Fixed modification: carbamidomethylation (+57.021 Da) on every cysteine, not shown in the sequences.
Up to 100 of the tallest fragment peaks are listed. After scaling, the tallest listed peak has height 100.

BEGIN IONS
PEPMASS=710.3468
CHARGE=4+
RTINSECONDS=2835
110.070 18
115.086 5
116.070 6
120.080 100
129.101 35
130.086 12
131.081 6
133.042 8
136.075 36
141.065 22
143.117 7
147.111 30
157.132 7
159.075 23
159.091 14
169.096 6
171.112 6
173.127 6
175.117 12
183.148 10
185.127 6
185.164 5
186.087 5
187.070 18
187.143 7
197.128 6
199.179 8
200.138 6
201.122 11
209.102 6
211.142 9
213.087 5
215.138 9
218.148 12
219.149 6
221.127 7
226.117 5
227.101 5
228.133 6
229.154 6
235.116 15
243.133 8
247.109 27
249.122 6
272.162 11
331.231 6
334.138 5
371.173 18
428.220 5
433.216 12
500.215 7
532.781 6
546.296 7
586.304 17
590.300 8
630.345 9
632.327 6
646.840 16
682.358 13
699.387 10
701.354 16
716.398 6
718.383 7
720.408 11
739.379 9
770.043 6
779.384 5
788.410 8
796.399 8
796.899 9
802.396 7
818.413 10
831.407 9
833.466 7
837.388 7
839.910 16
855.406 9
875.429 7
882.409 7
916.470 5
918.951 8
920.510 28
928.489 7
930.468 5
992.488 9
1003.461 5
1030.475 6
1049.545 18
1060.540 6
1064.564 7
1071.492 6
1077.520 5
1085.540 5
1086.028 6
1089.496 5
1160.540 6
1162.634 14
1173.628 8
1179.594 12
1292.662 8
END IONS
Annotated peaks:
| m/z | ion |
|---|---|
| 147.11 | y1 |
| 218.15 | y2 |
| 331.23 | y3 |
| 632.33 | y6 |
| 788.41 | y7 |
| 1064.56 | y9 |
| 532.78 | y9^2+ |
| 1179.59 | y10 |
| 590.30 | y10^2+ |
| 1292.66 | y11 |
| 646.84 | y11^2+ |
| 682.36 | y12^2+ |
| 739.38 | y13^2+ |
| 796.40 | y14^2+ |
| 839.91 | y15^2+ |
| 875.43 | y16^2+ |
| 918.95 | y17^2+ |
| 992.49 | y18^2+ |
| 1085.54 | y20^2+ |
| 187.07 | b2 |
| 334.14 | b3 |
| 855.41 | b8 |
| 1089.50 | b10 |
| 1160.54 | b11 |
| 129.10 | y1-H2O |
| 130.09 | y1-NH3 |
| 200.14 | y2-H2O |
| 201.12 | y2-NH3 |
| 831.41 | y15-NH3^2+ |
| 837.39 | b8-H2O |
| 1071.49 | b10-H2O |
| 159.08 | a2 |
| 157.13 | int AI-CO |
| 185.13 | int AI |
| 186.09 | int NA |
| 215.14 | int EL-CO |
| 221.13 | int FT-CO |
| 235.12 | int PH |
| 243.13 | int EL |
| 249.12 | int FT |
| 110.07 | immonium H |
| 120.08 | immonium F |
| 136.08 | immonium Y |
| 796.90 | y14^2+ M+1 |
Putative peptide: ADFTPHSVFSASNNAIDYLRGDELAK
Posterior probability: 0.99
Lower-ranked matches: none close
Chemical formula: C125H188N34O42
Theoretical neutral mass: 2837.3620 Da
Mass error: -1.4 ppm
Matched intensity: 53%
Bond coverage: 18 of 25
Neutral mass: 2837.358 Da
Order not shown by the fragments: A1-D2, T4-H6, S7-V8, Y18-L19, G21-E23

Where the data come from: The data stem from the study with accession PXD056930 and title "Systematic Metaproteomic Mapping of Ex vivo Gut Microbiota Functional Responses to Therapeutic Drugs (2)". Recorded for this sample: organism: human gut metagenome; material: feces (ex vivo cultured gut microbiota). The peptides result from digestion with trypsin. The measurements used Orbitrap Exploris 480 as the mass spectrometer and HCD for fragmentation.